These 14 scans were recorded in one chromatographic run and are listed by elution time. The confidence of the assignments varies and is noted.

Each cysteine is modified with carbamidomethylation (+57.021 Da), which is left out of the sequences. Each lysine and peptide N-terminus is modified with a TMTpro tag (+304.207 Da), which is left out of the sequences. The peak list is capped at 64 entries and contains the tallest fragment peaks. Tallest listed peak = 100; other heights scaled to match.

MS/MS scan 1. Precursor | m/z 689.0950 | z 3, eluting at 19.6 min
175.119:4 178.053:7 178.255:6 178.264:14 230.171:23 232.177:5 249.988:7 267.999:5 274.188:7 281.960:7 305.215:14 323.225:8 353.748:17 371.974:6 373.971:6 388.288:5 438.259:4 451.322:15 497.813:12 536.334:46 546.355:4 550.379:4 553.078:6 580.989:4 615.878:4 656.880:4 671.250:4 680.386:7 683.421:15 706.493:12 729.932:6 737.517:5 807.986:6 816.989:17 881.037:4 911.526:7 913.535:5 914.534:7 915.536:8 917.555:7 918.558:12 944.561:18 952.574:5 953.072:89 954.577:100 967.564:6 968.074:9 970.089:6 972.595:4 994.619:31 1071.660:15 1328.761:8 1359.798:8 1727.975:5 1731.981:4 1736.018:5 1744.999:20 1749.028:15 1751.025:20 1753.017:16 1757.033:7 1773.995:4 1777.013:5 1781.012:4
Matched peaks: 451.322 y1 +K, 706.493 y3 +VR, 353.748 y3 2+, 972.595 y5 +HE, 1071.660 y6 +V, 536.334 y6 2+, 1328.761 y9 +AAD, 737.517 b1 +K, 994.619 b4 +AAD, 497.813 b4 2+, 615.878 b6 2+ +VH, 1359.798 b7 +E, 729.932 b8 2+ +V, 807.986 b9 2+ +R, 954.577 y5-H2O, 683.421 parent-NH3 3+, 305.215 cleaved tag
Peptide call: KAADVHEVRK (confident)

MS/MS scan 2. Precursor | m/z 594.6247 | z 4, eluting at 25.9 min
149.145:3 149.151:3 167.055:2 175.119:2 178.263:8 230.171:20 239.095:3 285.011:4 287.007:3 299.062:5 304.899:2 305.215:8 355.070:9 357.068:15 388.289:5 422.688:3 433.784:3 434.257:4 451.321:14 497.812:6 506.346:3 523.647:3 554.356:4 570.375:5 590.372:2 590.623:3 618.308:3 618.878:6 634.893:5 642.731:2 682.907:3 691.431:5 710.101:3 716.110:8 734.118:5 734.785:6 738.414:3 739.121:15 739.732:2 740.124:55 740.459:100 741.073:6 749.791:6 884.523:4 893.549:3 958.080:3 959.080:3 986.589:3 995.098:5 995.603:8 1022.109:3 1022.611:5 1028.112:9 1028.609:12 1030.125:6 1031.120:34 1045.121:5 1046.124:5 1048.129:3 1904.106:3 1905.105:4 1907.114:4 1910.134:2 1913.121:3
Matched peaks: 451.321 y1 +K, 506.346 y3 2+ +QK, 570.375 y4 2+ +Q, 634.893 y5 2+ +E, 434.257 b1 +E, 433.784 b2 2+ +K, 497.812 b3 2+ +Q, 554.356 b4 2+ +I, 618.878 b5 2+ +E, 682.907 b6 2+ +Q, 590.372 parent-NH3 4+, 305.215 cleaved tag, 590.623 parent-NH3 4+ M+1
Peptide call: EKQIEQQKK (fairly confident)

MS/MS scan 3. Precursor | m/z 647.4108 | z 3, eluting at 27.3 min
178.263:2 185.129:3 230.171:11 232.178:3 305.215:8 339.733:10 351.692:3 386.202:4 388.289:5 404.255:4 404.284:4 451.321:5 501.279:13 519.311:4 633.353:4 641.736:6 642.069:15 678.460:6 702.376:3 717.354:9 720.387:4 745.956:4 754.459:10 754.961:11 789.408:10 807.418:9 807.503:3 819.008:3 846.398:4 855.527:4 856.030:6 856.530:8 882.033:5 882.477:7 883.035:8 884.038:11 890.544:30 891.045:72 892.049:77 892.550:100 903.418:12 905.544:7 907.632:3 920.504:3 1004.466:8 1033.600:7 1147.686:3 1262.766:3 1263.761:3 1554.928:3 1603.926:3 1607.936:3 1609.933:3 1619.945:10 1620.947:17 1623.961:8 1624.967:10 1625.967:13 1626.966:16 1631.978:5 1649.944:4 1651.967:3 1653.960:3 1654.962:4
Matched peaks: 451.321 y1 +K, 678.460 y3 +AR, 339.733 y3 2+, 807.503 y4 +E, 404.255 y4 2+, 1033.600 y6 +PE, 907.632 b3 +GKL, 1262.766 b6 +PEE, 641.736 parent-NH3 3+, 305.215 cleaved tag, 1263.761 b6 M+1
Peptide call: GKLPEEARK (fairly confident)

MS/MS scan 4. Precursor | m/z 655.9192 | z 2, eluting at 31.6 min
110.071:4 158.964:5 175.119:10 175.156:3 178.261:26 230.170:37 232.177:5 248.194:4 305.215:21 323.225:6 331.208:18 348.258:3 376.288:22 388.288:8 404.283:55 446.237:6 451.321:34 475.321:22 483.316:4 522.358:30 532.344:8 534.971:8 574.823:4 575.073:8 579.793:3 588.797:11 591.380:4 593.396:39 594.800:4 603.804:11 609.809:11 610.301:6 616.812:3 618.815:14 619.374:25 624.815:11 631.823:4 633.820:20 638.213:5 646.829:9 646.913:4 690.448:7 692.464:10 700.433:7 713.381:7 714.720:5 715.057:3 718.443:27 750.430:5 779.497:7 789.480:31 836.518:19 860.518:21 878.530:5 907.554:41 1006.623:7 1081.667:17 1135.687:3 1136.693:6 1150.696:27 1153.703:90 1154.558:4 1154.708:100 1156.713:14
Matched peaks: 451.321 y1 +K, 522.358 y2 +A, 593.396 y3 +A, 692.464 y4 +V, 779.497 y5 +S, 836.518 y6 +G, 907.554 y7 +A, 404.283 b1 +V, 475.321 b2 +A, 532.344 b3 +G, 619.374 b4 +S, 718.443 b5 +V, 789.480 b6 +A, 860.518 b7 +A, 700.433 b5-H2O, 376.288 a1, 591.380 a4, 690.448 a5, 646.913 parent-H2O 2+, 305.215 cleaved tag
Peptide call: VAGSVAAK (confident)

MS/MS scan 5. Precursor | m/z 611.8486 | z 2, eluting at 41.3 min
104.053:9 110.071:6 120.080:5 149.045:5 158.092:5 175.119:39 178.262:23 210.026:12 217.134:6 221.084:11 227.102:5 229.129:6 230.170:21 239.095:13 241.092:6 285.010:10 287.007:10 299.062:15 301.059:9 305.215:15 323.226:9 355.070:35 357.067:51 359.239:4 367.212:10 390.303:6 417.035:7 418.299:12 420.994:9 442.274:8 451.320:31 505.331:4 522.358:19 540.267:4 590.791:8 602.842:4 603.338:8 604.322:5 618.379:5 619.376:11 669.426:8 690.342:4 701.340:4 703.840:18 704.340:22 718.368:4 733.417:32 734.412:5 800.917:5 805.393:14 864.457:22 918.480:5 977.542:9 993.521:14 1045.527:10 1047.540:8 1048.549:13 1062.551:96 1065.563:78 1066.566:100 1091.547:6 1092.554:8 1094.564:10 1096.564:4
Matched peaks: 175.119 y1 +R, 359.239 y3 +LA, 604.322 y5 +NM, 718.368 y6 +N, 805.393 y7 +S, 418.299 b1 +L, 505.331 b2 +S, 619.376 b3 +N, 733.417 b4 +N, 864.457 b5 +M, 977.542 b6 +L, 158.092 y1-NH3, 229.129 y2-NH3, 701.340 y6-NH3, 390.303 a1, 602.842 parent-H2O 2+, 603.338 parent-NH3 2+, 104.053 M immonium, 305.215 cleaved tag
Peptide call: LSNNMLAR (confident)

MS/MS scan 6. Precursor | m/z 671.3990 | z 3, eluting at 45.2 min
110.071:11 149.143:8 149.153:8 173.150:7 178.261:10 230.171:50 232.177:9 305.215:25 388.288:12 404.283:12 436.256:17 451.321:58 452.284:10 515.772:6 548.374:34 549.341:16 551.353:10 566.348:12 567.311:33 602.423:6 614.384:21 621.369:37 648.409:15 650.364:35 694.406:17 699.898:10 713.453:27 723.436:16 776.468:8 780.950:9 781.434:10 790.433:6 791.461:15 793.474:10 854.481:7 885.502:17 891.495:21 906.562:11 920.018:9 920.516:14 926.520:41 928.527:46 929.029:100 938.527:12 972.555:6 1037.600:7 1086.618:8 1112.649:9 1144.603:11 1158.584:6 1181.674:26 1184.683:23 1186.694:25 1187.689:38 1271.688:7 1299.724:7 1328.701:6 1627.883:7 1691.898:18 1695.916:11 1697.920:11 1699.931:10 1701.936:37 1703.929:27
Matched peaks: 451.321 y1 +K, 614.384 y2 +Y, 713.453 y3 +V, 885.502 y5 +GD, 723.436 y7 2+ +QK, 780.950 y8 2+ +D, 452.284 b1 +F, 567.311 b2 +D, 1299.724 b6, 650.364 b6 2+, 699.898 b7 2+ +V, 781.434 b8 2+ +Y, 305.215 cleaved tag
Peptide call: FDQKGDVYK (fairly confident)

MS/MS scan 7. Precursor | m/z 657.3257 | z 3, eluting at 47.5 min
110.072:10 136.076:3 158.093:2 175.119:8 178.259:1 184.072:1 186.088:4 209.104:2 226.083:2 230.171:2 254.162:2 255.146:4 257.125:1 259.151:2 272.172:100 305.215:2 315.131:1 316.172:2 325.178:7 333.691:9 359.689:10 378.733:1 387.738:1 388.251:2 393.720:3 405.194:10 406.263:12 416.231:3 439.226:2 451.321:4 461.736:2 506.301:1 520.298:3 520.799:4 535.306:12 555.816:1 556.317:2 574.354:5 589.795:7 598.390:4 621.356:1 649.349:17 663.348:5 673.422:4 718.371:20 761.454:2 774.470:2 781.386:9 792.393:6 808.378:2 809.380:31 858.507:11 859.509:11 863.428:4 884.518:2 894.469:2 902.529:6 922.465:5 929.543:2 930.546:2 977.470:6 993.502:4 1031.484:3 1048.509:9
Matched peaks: 175.119 y1 +R, 272.172 y2 +P, 663.348 y5 +YID, 792.393 y6 +E, 863.428 y7 +A, 977.470 y8 +N, 1048.509 y9 +A, 406.263 b1 +T, 535.306 b2 +E, 649.349 b3 +N, 809.380 b4 +C, 922.465 b5 +I, 993.502 b6 +A, 158.093 y1-NH3, 254.162 y2-H2O, 255.146 y2-NH3, 1031.484 y9-NH3, 621.356 a3, 781.386 a4, 894.469 a5, 186.088 int AN, 257.125 int ANA, 315.131 int NAE, 136.076 Y immonium, 305.215 cleaved tag
Peptide call: TENCIANAEYIDPR (confident)

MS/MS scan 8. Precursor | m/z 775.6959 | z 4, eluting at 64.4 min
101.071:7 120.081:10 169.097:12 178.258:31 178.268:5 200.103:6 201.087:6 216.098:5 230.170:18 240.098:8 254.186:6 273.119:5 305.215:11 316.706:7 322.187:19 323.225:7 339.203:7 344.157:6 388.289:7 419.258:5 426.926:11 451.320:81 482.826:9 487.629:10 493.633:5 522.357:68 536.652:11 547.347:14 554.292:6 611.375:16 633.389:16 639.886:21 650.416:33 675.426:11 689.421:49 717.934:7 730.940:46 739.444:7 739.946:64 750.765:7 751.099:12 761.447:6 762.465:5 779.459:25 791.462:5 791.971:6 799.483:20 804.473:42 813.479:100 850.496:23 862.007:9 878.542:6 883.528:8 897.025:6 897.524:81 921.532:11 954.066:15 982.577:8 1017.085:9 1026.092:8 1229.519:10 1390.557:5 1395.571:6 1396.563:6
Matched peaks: 451.320 y1 +K, 522.357 y2 +A, 650.416 y3 +Q, 779.459 y4 +E, 850.496 y5 +A, 921.532 y6 +A, 419.258 b1 +N, 482.826 b3 2+ +LK, 547.347 b4 2+ +E, 611.375 b5 2+ +Q, 639.886 b6 2+ +G, 689.421 b7 2+ +V, 739.946 b8 2+ +T, 813.479 b9 2+ +F, 862.007 b10 2+ +P, 897.524 b11 2+ +A, 954.066 b12 2+ +I, 982.577 b13 2+ +G, 1026.092 b14 2+ +S, 633.389 y3-NH3, 761.447 y4-H2O, 730.940 b8-H2O 2+, 804.473 b9-H2O 2+, 1017.085 b14-H2O 2+, 169.097 int PA, 200.103 int QA, 201.087 int AE, 216.098 int SQ, 273.119 int GSQ, 339.203 int PAIG, 344.157 int GSQA, 554.292 int PAIGSQ, 101.071 Q immonium, 120.081 F immonium, 305.215 cleaved tag
Peptide call: NLKEQGVTFPAIGSQAAEQAK (confident)

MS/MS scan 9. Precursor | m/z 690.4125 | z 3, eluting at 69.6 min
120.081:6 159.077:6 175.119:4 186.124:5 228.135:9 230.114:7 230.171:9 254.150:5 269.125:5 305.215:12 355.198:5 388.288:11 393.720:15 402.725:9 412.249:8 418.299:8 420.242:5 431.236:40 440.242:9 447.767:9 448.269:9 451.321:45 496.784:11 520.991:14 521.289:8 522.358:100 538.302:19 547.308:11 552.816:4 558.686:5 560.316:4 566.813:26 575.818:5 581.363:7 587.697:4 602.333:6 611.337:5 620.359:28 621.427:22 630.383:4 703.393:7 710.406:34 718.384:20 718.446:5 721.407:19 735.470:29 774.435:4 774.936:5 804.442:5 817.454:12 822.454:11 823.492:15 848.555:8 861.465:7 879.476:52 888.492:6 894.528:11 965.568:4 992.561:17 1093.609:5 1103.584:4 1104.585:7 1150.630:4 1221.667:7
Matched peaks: 451.321 y1 +K, 522.358 y2 +A, 621.427 y3 +V, 735.470 y4 +N, 848.555 y5 +L, 420.242 b1 +D, 521.289 b2 +T, 620.359 b3 +V, 721.407 b4 +T, 822.454 b5 +T, 879.476 b6 +G, 992.561 b7 +L, 1093.609 b8 +T, 1150.630 b9 +G, 1221.667 b10 +A, 718.446 y4-NH3, 703.393 b4-H2O, 804.442 b5-H2O, 861.465 b6-H2O, 159.077 int TG, 228.135 int LN, 230.114 int TGA, 305.215 cleaved tag
Peptide call: DTVTTGLTGALNVAK (tentative); else DTVTTGLTGAINVAK (tentative)
The I/L forms fit the peaks equally well.
Likely interfering peptide: IYELAAGGTAVGTGLNTR/3 at m/z 690.05, with 175.119 y1, 560.316 y5, 581.363 b2, 710.406 b3, 718.384 y7, 817.454 y8, 823.492 b4, 888.492 y9, 894.528 b5, 965.568 b6, 1103.584 y12

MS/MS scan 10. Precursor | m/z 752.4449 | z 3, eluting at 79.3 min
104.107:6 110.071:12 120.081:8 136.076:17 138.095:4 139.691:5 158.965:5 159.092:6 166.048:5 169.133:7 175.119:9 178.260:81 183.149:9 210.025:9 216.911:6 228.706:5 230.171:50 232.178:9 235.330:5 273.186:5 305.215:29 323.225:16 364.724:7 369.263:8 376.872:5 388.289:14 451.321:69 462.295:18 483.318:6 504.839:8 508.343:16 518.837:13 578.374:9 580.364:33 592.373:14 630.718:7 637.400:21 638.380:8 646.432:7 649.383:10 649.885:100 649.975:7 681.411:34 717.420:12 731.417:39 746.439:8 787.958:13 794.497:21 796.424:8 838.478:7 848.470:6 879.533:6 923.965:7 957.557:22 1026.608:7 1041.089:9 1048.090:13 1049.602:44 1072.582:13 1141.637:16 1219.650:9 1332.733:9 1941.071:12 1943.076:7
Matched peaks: 451.321 y1 +K, 580.364 y2 +E, 681.411 y3 +T, 794.497 y4 +L, 957.557 y5 +Y, 1072.582 y6 +D, 1219.650 y7 +F, 1332.733 y8 +L, 369.263 b1 2+ +K, 462.295 b3 2+ +GE, 518.837 b4 2+ +L, 592.373 b5 2+ +F, 649.885 b6 2+ +D, 731.417 b7 2+ +Y, 787.958 b8 2+ +L, 838.478 b9 2+ +T, 746.439 parent-H2O 3+, 120.081 F immonium, 136.076 Y immonium, 305.215 cleaved tag
Peptide call: KGELFDYLTEK (confident)

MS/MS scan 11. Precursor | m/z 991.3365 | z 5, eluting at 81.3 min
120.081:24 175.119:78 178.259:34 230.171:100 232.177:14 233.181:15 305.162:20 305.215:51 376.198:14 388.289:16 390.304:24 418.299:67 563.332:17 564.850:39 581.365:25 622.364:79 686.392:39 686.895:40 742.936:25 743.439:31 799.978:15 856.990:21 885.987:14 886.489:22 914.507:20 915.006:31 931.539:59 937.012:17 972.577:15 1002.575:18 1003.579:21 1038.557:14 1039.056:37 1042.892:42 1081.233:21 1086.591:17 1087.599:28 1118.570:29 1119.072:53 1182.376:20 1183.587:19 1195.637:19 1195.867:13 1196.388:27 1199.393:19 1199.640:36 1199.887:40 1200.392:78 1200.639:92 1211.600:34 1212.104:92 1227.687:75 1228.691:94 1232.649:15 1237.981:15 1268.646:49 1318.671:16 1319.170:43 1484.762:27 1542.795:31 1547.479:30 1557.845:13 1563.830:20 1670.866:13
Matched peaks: 175.119 y1 +R, 563.332 y5, 931.539 y9, 1002.575 y10 +A, 1227.687 y12 +PQ, 885.987 y17 2+, 1038.557 y20 2+ +GFT, 1118.570 y21 2+ +C, 1211.600 y23 2+ +GE, 1318.671 y25 2+ +TL, 418.299 b1 +L, 581.365 b2 +Y, 564.850 b4 2+ +KD, 622.364 b5 2+ +D, 686.392 b6 2+ +Q, 742.936 b7 2+ +L, 856.990 b9 2+ +LD, 914.507 b10 2+ +D, 305.162 y2-NH3, 376.198 y3-NH3, 390.304 a1, 120.081 F immonium, 305.215 cleaved tag, 686.895 b6 2+ M+1, 743.439 b7 2+ M+1, 886.489 y17 2+ M+1, 915.006 b10 2+ M+1, 1003.579 y10 M+1, 1119.072 y21 2+ M+1, 1212.104 y23 2+ M+1, 1228.691 y12 M+1, 1319.170 y25 2+ M+1
Peptide call: LYKDDQLLDDGKTLGECGFTSQTARPQAPATVGLAFR (confident)

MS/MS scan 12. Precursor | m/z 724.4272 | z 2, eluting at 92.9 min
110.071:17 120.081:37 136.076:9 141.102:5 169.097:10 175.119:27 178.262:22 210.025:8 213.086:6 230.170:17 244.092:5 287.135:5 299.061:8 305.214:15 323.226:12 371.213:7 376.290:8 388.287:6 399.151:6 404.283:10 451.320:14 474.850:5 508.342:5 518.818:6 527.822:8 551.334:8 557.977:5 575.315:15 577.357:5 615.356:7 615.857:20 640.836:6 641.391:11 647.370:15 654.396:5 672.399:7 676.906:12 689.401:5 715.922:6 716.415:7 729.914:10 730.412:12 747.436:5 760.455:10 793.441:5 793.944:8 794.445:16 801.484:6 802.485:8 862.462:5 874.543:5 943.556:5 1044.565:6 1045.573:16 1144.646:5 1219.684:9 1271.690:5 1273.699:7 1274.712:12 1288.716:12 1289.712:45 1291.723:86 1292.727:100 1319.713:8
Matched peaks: 175.119 y1 +R, 575.315 y5, 801.484 y7 +IL, 1044.565 y9 +NE, 404.283 b1 +V, 647.370 b3 +NE, 760.455 b4 +I, 287.135 y2-NH3, 376.290 a1, 305.214 cleaved tag
Peptide call: VNEILSALER (fairly confident)

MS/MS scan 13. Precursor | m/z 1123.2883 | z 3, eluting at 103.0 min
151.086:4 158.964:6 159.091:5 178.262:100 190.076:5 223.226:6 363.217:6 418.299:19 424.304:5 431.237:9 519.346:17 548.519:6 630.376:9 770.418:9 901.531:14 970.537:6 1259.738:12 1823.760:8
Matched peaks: 431.237 y4, 770.418 y7 +PLE, 1259.738 y9 +GK, 630.376 y9 2+, 418.299 b1 +L, 519.346 b2 +T, 901.531 b6, 159.091 W immonium
Peptide call: LTPIGDPTMVVEWLHDGKPLEAANR (fairly confident)

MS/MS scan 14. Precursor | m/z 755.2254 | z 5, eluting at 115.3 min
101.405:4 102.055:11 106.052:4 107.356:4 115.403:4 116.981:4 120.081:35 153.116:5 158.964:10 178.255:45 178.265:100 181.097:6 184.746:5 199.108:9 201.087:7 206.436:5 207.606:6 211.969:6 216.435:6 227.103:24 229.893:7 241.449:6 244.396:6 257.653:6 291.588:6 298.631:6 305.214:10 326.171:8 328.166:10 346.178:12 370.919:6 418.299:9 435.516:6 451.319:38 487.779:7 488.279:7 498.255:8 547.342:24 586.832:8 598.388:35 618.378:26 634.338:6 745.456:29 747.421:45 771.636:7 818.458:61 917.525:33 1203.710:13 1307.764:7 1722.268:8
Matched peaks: 451.319 y1 +K, 598.388 y2 +F, 745.456 y3 +F, 1203.710 y7, 418.299 b1 +L, 547.342 b2 +E, 618.378 b3 +A, 747.421 b4 +E, 818.458 b5 +A, 917.525 b6 +V, 181.097 int PT-H2O, 199.108 int PT, 201.087 int EA, 227.103 int PE, 326.171 int VPE, 328.166 int PTF-H2O, 346.178 int PTF, 102.055 E immonium, 120.081 F immonium, 305.214 cleaved tag
Peptide call: LEAEAVPEVSEKYEISSVPTFLFFK (fairly confident)

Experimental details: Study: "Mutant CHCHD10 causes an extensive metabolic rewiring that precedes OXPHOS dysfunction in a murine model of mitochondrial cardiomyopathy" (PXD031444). Taxonomy: Mus musculus. The sample: material: heart. The proteins underwent trypsin digestion. The fragmentation method was HCD, and the measurements were made on Orbitrap Fusion Lumos.